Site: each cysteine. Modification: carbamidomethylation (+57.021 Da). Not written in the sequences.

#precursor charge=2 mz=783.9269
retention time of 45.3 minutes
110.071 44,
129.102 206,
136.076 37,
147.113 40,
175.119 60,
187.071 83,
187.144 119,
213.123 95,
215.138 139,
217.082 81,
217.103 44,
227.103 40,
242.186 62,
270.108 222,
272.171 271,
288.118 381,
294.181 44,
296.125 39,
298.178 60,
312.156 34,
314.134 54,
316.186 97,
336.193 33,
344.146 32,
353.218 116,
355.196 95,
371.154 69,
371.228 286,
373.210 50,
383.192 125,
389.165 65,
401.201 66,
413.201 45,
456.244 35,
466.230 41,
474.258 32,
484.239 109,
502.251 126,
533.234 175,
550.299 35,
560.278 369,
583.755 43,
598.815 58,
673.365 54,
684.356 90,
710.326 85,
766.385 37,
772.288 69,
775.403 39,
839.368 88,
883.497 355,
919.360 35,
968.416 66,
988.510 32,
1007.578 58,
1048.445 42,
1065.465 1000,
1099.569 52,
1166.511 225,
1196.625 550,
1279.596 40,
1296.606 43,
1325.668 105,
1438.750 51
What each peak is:
- 175.119: y1
- 560.278: y6
- 673.365: y7
- 883.497: y9
- 1099.569: y11
- 1196.625: y12
- 598.815: y12 2+
- 1325.668: y13
- 1438.750: y14
- 242.186: b2
- 371.228: b3
- 684.356: b6
- 1007.578: b9
- 353.218: b3-H2O
- 296.125: internal-EPS-H2O
- 314.134: internal-EPS
First choice: KLEPSEPLLPGGSSR (99%)
Chemical formula: C68H115N19O23
Calculated monoisotopic mass: 1565.8413 Da
Precursor mass error: -1.3 ppm
Share of listed intensity explained: 32%
Backbone bonds with an ion: 8 of 14
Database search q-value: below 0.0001
From protein: Rho guanine nucleotide exchange factor 16 (Arhgef16, Q3U5C8)
Measured neutral mass: 1565.839 Da

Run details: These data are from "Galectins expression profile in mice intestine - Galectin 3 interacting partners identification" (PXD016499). Taxon: Mus musculus. Sample conditions: strain: C57BL/6; material: jejunum enterocytes. Protein digestion was performed with trypsin. Fragmentation: HCD.